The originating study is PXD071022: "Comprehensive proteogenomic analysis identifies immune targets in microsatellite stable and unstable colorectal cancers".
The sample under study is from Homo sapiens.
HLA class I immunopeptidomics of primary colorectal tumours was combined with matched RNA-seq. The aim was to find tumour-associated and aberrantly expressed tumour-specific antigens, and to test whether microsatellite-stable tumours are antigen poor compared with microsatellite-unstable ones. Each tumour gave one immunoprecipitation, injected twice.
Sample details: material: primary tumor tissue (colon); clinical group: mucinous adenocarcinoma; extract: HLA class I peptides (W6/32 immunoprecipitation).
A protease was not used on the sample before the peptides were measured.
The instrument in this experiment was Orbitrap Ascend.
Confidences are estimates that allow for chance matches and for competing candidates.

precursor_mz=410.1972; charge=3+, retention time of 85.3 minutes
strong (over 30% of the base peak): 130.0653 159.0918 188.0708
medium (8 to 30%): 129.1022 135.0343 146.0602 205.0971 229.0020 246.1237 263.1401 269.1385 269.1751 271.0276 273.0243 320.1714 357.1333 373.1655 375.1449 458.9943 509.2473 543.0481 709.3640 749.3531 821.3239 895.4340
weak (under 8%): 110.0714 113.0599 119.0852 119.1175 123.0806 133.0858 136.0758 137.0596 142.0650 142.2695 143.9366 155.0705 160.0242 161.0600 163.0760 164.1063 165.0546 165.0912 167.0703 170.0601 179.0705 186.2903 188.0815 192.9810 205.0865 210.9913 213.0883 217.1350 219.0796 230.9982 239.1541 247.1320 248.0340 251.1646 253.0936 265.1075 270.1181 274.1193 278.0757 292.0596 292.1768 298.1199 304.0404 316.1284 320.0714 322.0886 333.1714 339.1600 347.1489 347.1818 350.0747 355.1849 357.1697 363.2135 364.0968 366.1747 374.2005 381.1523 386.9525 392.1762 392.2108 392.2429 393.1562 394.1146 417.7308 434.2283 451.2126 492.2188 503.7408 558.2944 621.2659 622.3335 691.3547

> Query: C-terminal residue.
W, tryptophan.

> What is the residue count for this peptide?
9 residues.

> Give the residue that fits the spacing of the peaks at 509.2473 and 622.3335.
The two peaks differ by 113.0862; this matches leucine or isoleucine (L/I), residue mass 113.0841.

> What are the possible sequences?
1) KQDHLSWEW: 0.99

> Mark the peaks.
imm H = 110.0714, imm W = 159.0918, y1 = 205.0971, b4-H2O++ = 246.1237, y2-H2O = 316.1284, b6++ = 355.1849, internal DHL = 366.1747, internal QDH = 381.1523, b4-NH3 = 492.2188, b8-H2O++ = 503.7408, b4 = 509.2473, b5 = 622.3335, b6-H2O = 691.3547, b6 = 709.3640, b7 = 895.4340

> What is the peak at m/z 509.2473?
The identity of the m/z 509.2473 peak is b4: the first 4 residues (KQDH), charge 1+.

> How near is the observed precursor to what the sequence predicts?
The theoretical m/z is 410.1964, which gives an error of +2.0 ppm.

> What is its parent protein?
Rho GDP-dissociation inhibitor 2 (ARHGDIB, P52566), residues 183 to 191.

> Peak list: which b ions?
b4, b5, b6 and b7.